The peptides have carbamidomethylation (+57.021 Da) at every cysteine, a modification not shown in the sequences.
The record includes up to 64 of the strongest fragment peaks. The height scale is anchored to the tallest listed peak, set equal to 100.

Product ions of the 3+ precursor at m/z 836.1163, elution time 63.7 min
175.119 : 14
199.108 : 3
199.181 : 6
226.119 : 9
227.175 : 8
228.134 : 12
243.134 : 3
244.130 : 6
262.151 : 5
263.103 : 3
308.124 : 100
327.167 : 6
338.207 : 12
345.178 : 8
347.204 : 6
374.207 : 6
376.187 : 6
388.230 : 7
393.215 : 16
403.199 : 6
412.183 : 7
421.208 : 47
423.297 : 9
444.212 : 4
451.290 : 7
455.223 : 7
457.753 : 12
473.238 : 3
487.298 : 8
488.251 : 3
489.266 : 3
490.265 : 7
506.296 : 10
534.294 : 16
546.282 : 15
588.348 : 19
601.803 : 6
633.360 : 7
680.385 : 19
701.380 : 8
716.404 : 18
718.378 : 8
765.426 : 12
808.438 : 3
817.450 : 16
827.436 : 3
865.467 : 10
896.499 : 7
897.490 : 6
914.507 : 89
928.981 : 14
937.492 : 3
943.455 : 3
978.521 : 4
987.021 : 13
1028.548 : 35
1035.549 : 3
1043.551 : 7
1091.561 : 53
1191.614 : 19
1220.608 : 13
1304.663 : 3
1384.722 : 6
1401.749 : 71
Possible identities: {"SGYLIVQTDKPLYNPTQTVNVR": "confident, 99%"}
Mods: none; Molecular formula: C112H180N30O35; Monoisotopic mass: 2505.3227 Da; Precursor mass error: +1.7 ppm; Matched intensity: 73%; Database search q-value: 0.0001; Source protein: NTR domain-containing protein (DPMN_172131, A0A9D4E2J1); Residues: 129-150; Taxon: Dreissena polymorpha
Peaks accounted for: 175.119: y1 | 199.108: int. PT | 199.181: int. LI-CO | 227.175: int. LI | 228.134: int. VQ | 244.130: int. DK | 308.124: b3 | 327.167: int. PTQ | 345.178: int. TDK | 374.207: int. PLY | 388.230: y3 | 393.215: a4 | 403.199: b4-H2O | 421.208: b4 | 444.212: int. VQTD | 457.753: y8++ | 473.238: int. QTDK | 487.298: y4 | 488.251: int. PLYN | 506.296: a5 | 534.294: b5 | 588.348: y5 | 633.360: b6 | 701.380: y12++ | 716.404: y6 | 765.426: y13++ | 817.450: y7 | 896.499: y8-H2O | 914.507: y8 | 928.981: y16-NH3++ | 937.492: y16++ | 978.521: y17-NH3++ | 987.021: y17++ | 1028.548: y9 | 1191.614: y10 | 1384.722: y12-NH3 | 1401.749: y12

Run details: Organism: Dreissena polymorpha. Digestion protease: trypsin. MS/MS acquired on Q Exactive HF.